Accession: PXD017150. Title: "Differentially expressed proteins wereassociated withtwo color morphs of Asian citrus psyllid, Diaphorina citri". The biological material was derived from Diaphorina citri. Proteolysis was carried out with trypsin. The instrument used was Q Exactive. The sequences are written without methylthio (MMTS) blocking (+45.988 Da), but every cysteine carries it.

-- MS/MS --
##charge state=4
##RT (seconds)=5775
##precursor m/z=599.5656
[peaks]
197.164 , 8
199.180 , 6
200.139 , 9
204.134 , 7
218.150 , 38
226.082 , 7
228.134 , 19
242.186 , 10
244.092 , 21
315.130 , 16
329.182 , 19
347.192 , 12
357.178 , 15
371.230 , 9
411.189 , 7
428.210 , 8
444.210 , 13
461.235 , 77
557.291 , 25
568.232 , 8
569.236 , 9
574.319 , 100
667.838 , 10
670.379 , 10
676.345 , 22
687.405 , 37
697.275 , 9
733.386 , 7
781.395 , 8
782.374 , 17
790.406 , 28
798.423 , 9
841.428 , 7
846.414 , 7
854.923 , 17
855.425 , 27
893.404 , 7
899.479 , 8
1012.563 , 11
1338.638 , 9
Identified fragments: {"y2-H2O": 200.139, "y2": 218.150, "internal NE-H2O": 226.082, "internal LN": 228.134, "b2": 242.186, "internal NE": 244.092, "internal NEA": 315.130, "y3-H2O": 329.182, "y3": 347.192, "internal LNE": 357.178, "b3": 371.230, "y4-NH3": 444.210, "y4": 461.235, "b5": 557.291, "y5": 574.319, "b12-NH3++": 667.838, "b6": 670.379, "b12++": 676.345, "y6": 687.405, "b7-NH3": 781.395, "b14++": 790.406, "b7": 798.423, "b15-NH3++": 846.414, "b15++": 854.923, "b15++ iso1": 855.425, "b8": 899.479, "b9": 1012.563}
Candidate: KLEGELQTLHSDLDELLNEAK (prob. 0.99)
Mods: none
Calculated monoisotopic mass: 2394.2278 Da
Mass error: +2.3 ppm
Bond coverage: 14 of 20
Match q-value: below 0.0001
Protein: Myosin heavy chain, muscle-like (LOC103512418, A0A3Q0IZQ4)
Organism: Diaphorina citri